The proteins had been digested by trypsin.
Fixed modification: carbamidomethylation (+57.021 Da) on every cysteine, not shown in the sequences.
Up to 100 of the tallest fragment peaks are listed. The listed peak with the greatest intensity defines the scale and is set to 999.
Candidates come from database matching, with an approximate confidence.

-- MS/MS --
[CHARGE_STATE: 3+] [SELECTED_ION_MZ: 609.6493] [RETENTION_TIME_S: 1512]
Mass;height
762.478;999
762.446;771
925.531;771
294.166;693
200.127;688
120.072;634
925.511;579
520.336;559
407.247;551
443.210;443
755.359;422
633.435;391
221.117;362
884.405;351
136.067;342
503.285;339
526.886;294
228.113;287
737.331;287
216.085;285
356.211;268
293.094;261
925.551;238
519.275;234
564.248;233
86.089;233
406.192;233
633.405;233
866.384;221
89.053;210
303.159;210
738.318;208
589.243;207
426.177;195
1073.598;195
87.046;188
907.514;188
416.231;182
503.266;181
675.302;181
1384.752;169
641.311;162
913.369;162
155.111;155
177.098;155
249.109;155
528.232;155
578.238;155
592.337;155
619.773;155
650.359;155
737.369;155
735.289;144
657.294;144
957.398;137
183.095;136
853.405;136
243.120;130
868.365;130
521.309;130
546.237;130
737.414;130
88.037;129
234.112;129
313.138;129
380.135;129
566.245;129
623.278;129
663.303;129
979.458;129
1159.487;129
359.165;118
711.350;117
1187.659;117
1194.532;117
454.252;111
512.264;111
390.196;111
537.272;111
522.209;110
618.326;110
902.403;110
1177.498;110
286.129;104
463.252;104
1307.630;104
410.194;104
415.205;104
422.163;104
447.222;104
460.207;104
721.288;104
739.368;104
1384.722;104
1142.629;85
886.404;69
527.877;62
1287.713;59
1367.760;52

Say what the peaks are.
633.435 [y_5], 762.478 [y_6 +E], 925.531 [y_7 +Y], 1287.713 [y_10 +TNF], 1384.752 [y_11 +P], 755.359 [b_7], 1194.532 [b_10 +FYE], 1307.630 [b_11 +L], 907.514 [y_7-H2O], 737.369 [b_7-H2O], 1177.498 [b_10-NH3]

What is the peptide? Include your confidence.
NLNTPTNFYELILFK
Chance of being right: 0.98

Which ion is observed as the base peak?
The ion y_6 accounts for m/z 762.478: the last 6 residues (ELILFK), charge 1+.

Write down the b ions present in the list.
b7, b10 and b11.